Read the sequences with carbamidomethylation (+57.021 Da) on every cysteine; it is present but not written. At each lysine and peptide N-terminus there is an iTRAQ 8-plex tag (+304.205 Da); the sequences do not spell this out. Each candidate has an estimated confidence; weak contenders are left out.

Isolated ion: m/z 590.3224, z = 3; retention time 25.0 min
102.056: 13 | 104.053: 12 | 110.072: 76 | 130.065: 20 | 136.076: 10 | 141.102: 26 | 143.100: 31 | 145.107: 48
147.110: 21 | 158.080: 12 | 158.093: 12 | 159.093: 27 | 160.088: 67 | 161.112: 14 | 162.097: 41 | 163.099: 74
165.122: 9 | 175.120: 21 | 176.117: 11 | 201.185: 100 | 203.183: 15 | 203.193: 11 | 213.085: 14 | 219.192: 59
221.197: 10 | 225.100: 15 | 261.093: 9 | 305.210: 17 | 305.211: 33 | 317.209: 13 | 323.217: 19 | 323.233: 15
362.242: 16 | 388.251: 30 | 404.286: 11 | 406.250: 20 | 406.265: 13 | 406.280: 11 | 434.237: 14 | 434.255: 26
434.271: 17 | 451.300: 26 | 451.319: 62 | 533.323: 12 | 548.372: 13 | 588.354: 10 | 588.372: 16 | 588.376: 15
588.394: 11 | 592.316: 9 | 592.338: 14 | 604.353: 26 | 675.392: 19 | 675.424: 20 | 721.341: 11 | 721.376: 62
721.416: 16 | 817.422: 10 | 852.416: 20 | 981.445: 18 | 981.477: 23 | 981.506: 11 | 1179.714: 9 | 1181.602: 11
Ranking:
* TWEMELSHK (0.99)
PTMs: only the fixed ones
Chemical formula: C65[13C]14H125N19[15N]2O22S
Error: +0.8 ppm
Bond coverage: 7 of 8
Fragment ions:
102.056: 13 (immonium E) | 104.053: 12 (immonium M) | 110.072: 76 (immonium H) | 130.065: 20 (unassigned) | 136.076: 10 (unassigned) | 141.102: 26 (unassigned) | 143.100: 31 (unassigned) | 145.107: 48 (unassigned)
147.110: 21 (unassigned) | 158.080: 12 (unassigned) | 158.093: 12 (unassigned) | 159.093: 27 (immonium W) | 160.088: 67 (unassigned) | 161.112: 14 (unassigned) | 162.097: 41 (unassigned) | 163.099: 74 (unassigned)
165.122: 9 (unassigned) | 175.120: 21 (unassigned) | 176.117: 11 (unassigned) | 201.185: 100 (unassigned) | 203.183: 15 (unassigned) | 203.193: 11 (unassigned) | 213.085: 14 (unassigned) | 219.192: 59 (unassigned)
221.197: 10 (unassigned) | 225.100: 15 (unassigned) | 261.093: 9 (unassigned) | 305.210: 17 (unassigned) | 305.211: 33 (whole tag) | 317.209: 13 (unassigned) | 323.217: 19 (unassigned) | 323.233: 15 (unassigned)
362.242: 16 (unassigned) | 388.251: 30 (unassigned) | 404.286: 11 (unassigned) | 406.250: 20 (unassigned) | 406.265: 13 (b1) | 406.280: 11 (unassigned) | 434.237: 14 (unassigned) | 434.255: 26 (unassigned)
434.271: 17 (unassigned) | 451.300: 26 (unassigned) | 451.319: 62 (y1) | 533.323: 12 (unassigned) | 548.372: 13 (unassigned) | 588.354: 10 (unassigned) | 588.372: 16 (unassigned) | 588.376: 15 (y2)
588.394: 11 (unassigned) | 592.316: 9 (unassigned) | 592.338: 14 (b2) | 604.353: 26 (unassigned) | 675.392: 19 (unassigned) | 675.424: 20 (unassigned) | 721.341: 11 (unassigned) | 721.376: 62 (b3)
721.416: 16 (unassigned) | 817.422: 10 (unassigned) | 852.416: 20 (b4) | 981.445: 18 (unassigned) | 981.477: 23 (b5) | 981.506: 11 (unassigned) | 1179.714: 9 (unassigned) | 1181.602: 11 (b7)

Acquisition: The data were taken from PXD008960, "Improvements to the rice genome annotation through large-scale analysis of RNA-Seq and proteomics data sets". The specimen is from Oryza sativa. Proteolytic enzyme: trypsin.